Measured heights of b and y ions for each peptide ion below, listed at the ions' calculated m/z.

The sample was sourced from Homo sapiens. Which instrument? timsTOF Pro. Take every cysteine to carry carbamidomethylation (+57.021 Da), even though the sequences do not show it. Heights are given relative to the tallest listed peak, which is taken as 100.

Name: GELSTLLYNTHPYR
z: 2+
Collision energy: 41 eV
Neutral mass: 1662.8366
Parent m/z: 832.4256
mz           rel_int      assignment
======================================
300.155      43           b3
387.187      12           b4
435.235      100          y3
488.235      26           b5
572.294      32           y4
601.319      25           b6
673.342      5            y5
714.403      24           b7
787.385      44           y6
877.467      11           b8
950.448      33           y7
991.509      34           b9
1063.532     30           y8
1092.557     5            b10
1176.616     11           y9
1277.664     25           y10
1364.696     29           y11
END

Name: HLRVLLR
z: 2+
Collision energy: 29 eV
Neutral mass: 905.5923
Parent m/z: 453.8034
mz           rel_int      assignment
======================================
251.150      100          b2
288.203      90           y2
401.287      98           y3
500.355      49           y4
619.404      51           b5
656.457      47           y5
732.488      45           b6
769.541      92           y6
END

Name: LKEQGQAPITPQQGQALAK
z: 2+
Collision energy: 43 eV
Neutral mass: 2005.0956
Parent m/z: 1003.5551
mz           rel_int      assignment
======================================
331.234      82           y3
371.229      82           b3
402.271      97           y4
530.330      86           y5
556.309      69           b5
587.351      14           y6
684.367      100          b6
715.410      30           y7
755.405      97           b7
940.521      76           y9
965.541      18           b9
1041.569     76           y10
1066.589     30           b10
1251.706     80           y12
1291.700     30           b12
1450.801     31           y14
1476.781     38           b14
END

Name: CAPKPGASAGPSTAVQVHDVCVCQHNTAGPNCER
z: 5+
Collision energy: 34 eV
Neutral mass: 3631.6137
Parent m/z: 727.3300
mz           rel_int      assignment
======================================
229.115      100          b4++
329.128      55           b3
420.705      50           b9++
449.216      41           b10++
554.276      11           b5
578.235      37           y4
578.252      75           y10++
611.297      30           b6
675.288      49           y5
682.334      30           b7
722.296      63           y12++
732.309      17           y6
769.366      40           b8
803.346      17           y7
840.403      40           b9
897.425      32           b10
901.380      9            y15++
904.394      60           y8
958.893      21           y16++
1018.437     39           y9
1027.423     21           y17++
1076.957     19           y18++
1155.496     35           y10
1190.521     67           y20++
1226.039     32           y21++
1283.555     22           y11
END

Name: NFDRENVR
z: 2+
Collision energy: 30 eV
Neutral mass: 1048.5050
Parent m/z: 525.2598
mz           rel_int      assignment
======================================
262.119      80           b2
274.187      31           y2
377.146      27           b3
388.230      82           y3
517.273      66           y4
533.247      53           b4
662.289      46           b5
673.374      47           y5
776.332      100          b6
875.401      33           b7
END

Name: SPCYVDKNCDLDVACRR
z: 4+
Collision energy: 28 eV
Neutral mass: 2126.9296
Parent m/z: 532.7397
mz           rel_int      assignment
======================================
281.648      83           y4++
331.182      100          y5++
345.123      41           b3
388.695      34           y6++
445.237      41           y7++
502.751      38           y8++
582.766      47           y9++
639.788      70           y10++
661.356      9            y5
703.835      34           y11++
761.348      52           y12++
776.383      17           y6
810.883      10           y13++
892.414      35           y14++
972.430      28           y15++
977.416      8            b16++
END

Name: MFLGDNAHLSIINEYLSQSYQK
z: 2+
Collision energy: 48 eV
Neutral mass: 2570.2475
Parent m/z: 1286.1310
mz           rel_int      assignment
======================================
438.235      47           y3
525.267      12           y4
564.249      42           b5
653.325      52           y5
678.292      33           b6
740.357      100          y6
749.329      35           b7
886.388      24           b8
999.472      34           b9
1016.505     77           y8
1199.588     29           b11
1312.672     61           b12
1372.674     11           y11
END

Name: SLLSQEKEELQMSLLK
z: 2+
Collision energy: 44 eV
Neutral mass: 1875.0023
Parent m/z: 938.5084
mz           rel_int      assignment
======================================
260.197      86           y2
314.207      61           b3
373.281      100          y3
401.239      13           b4
460.313      63           y4
529.298      36           b5
591.353      50           y5
658.341      54           b6
719.412      56           y6
832.496      32           y7
915.478      24           b8
961.539      13           y8
1044.521     12           b9
1090.581     27           y9
1157.605     31           b10
1218.676     32           y10
1285.663     12           b11
1416.704     49           b12
1475.777     31           y12
END

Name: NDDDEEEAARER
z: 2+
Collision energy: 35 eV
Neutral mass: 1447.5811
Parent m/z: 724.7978
mz           rel_int      assignment
======================================
304.162      72           y2
345.104      26           b3
460.131      63           b4
589.174      12           b5
602.337      28           y5
718.216      49           b6
847.259      33           b7
860.422      53           y7
989.333      53           b9
1104.492     11           y9
1145.434     100          b10
END

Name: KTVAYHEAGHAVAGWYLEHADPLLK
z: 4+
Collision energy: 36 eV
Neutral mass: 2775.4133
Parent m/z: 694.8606
mz           rel_int      assignment
======================================
260.197      57           y2
397.232      31           y7++
400.255      34           b4
450.732      60           b8++
461.753      50           y8++
470.334      100          y4
547.773      65           b10++
563.319      11           b5
583.291      41           b11++
585.361      30           y5
632.825      48           b12++
656.398      53           y6
696.855      64           b14++
756.896      49           y13++
789.894      80           b15++
793.457      43           y7
806.430      17           y14++
871.426      43           b16++
900.457      33           b8
992.489      20           b18++
1035.583     8            y9
1198.647     10           y10
1512.785     18           y13
END

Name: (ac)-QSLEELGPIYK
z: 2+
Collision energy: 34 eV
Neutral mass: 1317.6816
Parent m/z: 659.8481
mz           rel_int      assignment
======================================
258.108      53           b2
310.176      100          y2
371.193      78           b3
423.260      36           y3
520.313      36           y4
799.383      20           b7
896.436      42           b8
1009.520     20           b9
END